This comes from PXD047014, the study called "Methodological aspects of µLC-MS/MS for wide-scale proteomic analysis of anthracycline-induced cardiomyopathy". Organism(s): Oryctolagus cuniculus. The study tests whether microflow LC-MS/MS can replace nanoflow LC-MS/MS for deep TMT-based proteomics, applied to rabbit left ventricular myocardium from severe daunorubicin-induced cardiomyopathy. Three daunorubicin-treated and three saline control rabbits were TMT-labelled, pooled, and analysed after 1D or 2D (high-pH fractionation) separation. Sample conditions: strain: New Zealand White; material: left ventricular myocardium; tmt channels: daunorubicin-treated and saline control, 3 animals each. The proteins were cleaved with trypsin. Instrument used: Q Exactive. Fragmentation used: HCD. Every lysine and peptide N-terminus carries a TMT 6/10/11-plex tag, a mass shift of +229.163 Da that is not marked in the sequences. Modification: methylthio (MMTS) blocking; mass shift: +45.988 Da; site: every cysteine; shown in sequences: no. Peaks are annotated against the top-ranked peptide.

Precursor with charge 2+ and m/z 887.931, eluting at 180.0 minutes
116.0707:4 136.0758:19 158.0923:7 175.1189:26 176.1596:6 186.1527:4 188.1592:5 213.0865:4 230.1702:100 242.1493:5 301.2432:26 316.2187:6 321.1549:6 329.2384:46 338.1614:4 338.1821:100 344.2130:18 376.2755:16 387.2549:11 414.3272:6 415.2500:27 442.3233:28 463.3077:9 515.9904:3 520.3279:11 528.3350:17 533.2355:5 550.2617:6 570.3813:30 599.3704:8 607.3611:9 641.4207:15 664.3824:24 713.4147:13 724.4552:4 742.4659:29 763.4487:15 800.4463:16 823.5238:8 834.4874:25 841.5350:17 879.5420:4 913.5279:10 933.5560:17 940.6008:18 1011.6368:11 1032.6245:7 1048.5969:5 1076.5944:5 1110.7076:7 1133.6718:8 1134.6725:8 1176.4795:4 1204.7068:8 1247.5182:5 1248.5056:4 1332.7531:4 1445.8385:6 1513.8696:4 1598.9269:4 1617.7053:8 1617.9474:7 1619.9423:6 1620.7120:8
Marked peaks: y1 (175.1189) | y2 (338.1821) | y4 (550.2617) | y9 (1176.4795) | y10 (1247.5182) | b1 (344.2130) | b2 (415.2500) | b3 (528.3350) | b4 (599.3704) | b5 (713.4147) | b6 (800.4463) | b7 (913.5279) | b8 (1076.5944) | y1-NH3 (158.0923) | y2-NH3 (321.1549) | y4-NH3 (533.2355) | a1 (316.2187) | a2 (387.2549) | a8 (1048.5969) | immonium Y (136.0758) | tag ion (230.1702)
Shortlist:
1) NALANSLYCPDYR, near certain
Intensity explained: 46%
Stretches of unproven order: P10-D11
Probably co-isolated: VLQATVVAVGSGSK [z=2] - y1 (376.2755) | b2 (442.3233) | y2 (463.3077) | y3 (520.3279) | b3 (570.3813) | y4 (607.3611) | b4 (641.4207) | y5 (664.3824) | b5 (742.4659) | y6 (763.4487) | y7 (834.4874) | b6 (841.5350) | y8 (933.5560) | b7 (940.6008) | b8 (1011.6368) | y9 (1032.6245) | b9 (1110.7076) | y10 (1133.6718) | y11 (1204.7068)